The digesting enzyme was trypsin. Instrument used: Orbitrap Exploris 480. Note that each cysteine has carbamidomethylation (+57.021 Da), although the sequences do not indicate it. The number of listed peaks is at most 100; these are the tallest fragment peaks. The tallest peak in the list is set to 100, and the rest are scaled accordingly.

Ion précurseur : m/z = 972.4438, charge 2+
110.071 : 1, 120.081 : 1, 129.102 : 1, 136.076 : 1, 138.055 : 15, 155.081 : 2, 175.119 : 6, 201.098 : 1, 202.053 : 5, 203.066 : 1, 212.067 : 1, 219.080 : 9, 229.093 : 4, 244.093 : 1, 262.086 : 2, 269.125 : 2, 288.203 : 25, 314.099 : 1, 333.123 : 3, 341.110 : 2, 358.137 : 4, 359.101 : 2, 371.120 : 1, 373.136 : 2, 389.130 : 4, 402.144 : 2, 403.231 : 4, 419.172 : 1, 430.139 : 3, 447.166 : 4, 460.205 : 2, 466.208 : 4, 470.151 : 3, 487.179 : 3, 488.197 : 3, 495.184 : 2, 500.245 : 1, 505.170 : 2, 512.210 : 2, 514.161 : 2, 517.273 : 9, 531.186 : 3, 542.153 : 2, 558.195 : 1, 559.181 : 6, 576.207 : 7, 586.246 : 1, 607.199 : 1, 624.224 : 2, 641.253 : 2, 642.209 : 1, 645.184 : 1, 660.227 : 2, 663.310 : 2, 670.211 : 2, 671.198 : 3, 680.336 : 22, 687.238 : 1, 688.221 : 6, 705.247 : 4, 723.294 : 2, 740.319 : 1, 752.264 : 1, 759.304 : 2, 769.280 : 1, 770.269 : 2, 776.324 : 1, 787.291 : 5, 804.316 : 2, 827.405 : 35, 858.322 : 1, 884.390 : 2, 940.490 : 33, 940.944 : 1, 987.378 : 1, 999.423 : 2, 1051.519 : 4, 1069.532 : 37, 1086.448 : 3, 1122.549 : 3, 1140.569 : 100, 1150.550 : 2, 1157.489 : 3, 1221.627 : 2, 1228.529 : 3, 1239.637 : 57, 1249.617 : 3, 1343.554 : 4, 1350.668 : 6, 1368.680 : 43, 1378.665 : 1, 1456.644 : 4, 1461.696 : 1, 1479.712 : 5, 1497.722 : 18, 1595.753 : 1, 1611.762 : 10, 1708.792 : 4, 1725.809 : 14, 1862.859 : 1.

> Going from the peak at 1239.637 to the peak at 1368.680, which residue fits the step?
A gap of 129.043 fits glutamate (E), residue mass 129.043.

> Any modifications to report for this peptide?
Yes, namely oxidation on M2.

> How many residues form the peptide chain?
Residues: 16.

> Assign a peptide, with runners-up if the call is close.
AM[Oxidation]NNEEVAELFYNDLR, 99%

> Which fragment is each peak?
1140.569 (y9), 1239.637 (y10), 1368.680 (y11), 1069.532 (y8), 827.405 (y6), 940.490 (y7), 288.203 (y2), 680.336 (y5), 1497.722 (y12), 1725.809 (y14), 1611.762 (y13), 219.080 (b2), 517.273 (y4), 576.207 (b5), 175.119 (y1), 688.221 (b6-NH3), 559.181 (b5-NH3), 1350.668 (y11-H2O), 1479.712 (y12-H2O), 787.291 (b7-NH3), 358.137 (internal NNE), 229.093 (internal NN), 705.247 (b6), 447.166 (b4), 403.231 (y3), 1051.519 (y8-H2O), 1708.792 (y14-NH3), 333.123 (b3), 487.179 (internal NNEE), 430.139 (b4-NH3), 1122.549 (y9-H2O), 512.210 (b5-CH4SO), 269.125 (b3-CH4SO), 262.086 (internal M[Oxidation]N), 155.081 (b2-CH4SO), 1221.627 (y10-H2O), 663.310 (y5-NH3), 505.170 (internal M[Oxidation]NNE), 373.136 (internal NEE), 804.316 (b7), 641.253 (b6-CH4SO), 687.238 (b6-H2O), 244.093 (internal NE), 740.319 (b7-CH4SO), 136.076 (imm Y), 120.081 (imm F), 201.098 (internal NN-CO), 858.322 (b8-NH3), 500.245 (y4-NH3), 776.324 (a7), 419.172 (a4), 987.378 (b9-NH3), 558.195 (b5-H2O)

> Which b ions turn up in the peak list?
b2, b3, b4, b5, b6 and b7.

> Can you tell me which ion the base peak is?
At m/z 1140.569: y9, corresponding to the last 9 residues (AELFYNDLR), charge 1+.

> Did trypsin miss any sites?
No.

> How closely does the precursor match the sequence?
The m/z calculates to 972.4438, so the error is 0.0 ppm.